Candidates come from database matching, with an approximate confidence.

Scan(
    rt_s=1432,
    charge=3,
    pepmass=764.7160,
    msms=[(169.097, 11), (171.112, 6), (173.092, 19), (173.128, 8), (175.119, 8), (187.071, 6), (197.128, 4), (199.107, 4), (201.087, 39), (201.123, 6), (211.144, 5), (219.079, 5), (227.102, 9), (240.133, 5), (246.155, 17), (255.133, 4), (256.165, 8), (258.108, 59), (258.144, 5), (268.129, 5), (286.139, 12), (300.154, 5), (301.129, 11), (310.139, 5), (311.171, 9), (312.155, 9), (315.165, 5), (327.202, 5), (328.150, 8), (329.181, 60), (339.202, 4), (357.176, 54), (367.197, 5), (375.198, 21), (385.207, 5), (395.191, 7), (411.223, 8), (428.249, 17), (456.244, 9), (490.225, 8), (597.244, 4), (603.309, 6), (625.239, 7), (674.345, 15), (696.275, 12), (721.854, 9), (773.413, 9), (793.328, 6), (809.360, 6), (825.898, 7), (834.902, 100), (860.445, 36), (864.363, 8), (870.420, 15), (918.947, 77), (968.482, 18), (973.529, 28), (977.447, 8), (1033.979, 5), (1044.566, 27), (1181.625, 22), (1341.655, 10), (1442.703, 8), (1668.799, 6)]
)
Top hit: AEGVVPAPETC[+57.0215]HAISVAIDEAR [99%]
PTMs: carbamidomethylation on C11; Elemental formula: C97H158N28O34S; Monoisotopic mass: 2291.1216 Da; Matched intensity: 89%; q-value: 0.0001; Measured neutral mass: 2291.126 Da
Peaks accounted for:
y15^2	834.902
y17^2	918.947
a4	329.181
b3	258.108
b4	357.176
b2	201.087
y8	860.445
y9	973.529
y10	1044.566
y11	1181.625
y3	375.198
a2	173.092
y18^2	968.482
a5	428.249
y2	246.155
y16^2	870.420
y6	674.345
internal PETC[+57.0215]HA	696.275
internal EGV	286.139
internal PA	169.097
y12	1341.655
internal PE	227.102
y13^2	721.854
y7	773.413
b5	456.244
y1	175.119
y13	1442.703
y4	490.225
internal IS-28	173.128
internal GVV	256.165
internal PET	328.150
internal PETC[+57.0215]H	625.239
y15-18^2	825.898
internal PAPE	395.191
internal VA	171.112
internal IS	201.123
y15	1668.799
y5	603.309
internal EG	187.071
internal EGV-18	268.129
internal SVA	258.144
internal SVA-18	240.133
internal PET-18	310.139
internal EGVV	385.207
internal AID	300.154
internal VP	197.128
internal PE-28	199.107

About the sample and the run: Digestion was done with trypsin. Instrument used: Q Exactive. Fragmentation used: HCD.